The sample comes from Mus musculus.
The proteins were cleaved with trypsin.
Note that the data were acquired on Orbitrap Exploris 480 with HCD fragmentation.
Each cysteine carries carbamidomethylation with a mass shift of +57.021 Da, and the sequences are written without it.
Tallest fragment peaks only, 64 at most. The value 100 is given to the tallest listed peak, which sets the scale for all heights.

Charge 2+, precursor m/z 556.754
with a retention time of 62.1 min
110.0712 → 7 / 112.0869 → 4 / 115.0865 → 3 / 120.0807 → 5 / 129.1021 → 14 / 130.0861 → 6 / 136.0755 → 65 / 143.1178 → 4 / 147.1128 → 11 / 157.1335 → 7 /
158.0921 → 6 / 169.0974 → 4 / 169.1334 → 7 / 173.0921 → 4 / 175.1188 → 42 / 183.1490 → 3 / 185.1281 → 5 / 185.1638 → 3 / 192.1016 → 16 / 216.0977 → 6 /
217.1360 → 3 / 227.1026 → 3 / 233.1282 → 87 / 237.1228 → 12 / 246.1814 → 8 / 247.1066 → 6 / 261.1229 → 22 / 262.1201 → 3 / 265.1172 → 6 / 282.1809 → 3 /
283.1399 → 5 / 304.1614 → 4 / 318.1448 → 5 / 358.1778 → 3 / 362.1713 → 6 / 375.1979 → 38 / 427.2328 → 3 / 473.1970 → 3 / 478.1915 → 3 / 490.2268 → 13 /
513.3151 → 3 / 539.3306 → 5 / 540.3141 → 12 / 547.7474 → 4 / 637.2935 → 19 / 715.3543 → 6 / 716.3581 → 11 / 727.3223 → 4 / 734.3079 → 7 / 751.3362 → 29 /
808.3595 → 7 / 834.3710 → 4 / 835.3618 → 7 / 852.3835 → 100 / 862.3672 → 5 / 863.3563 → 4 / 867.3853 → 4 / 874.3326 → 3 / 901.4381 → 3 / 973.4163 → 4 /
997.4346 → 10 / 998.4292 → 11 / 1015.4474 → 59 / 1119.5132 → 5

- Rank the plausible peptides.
  PYTNFDAER
P(correct): 99%

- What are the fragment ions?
  112.0869 Imm-R-NH3 | 120.0807 Imm-F | 136.0755 Imm-Y | 158.0921 y1-NH3 | 175.1188 y1 | 216.0977 int TN | 233.1282 a2 | 237.1228 int YT-CO | 247.1066 int YT-H2O | 261.1229 b2 | 262.1201 int NF | 265.1172 int YT | 304.1614 y2 | 362.1713 b3 | 375.1979 y3 | 473.1970 y4-NH3 | 478.1915 int TNFD | 490.2268 y4 | 547.7474 parent-H2O²⁺ | 637.2935 y5 | 734.3079 y6-NH3 | 751.3362 y6 | 834.3710 y7-H2O | 835.3618 y7-NH3 | 852.3835 y7 | 997.4346 y8-H2O | 998.4292 y8-NH3 | 1015.4474 y8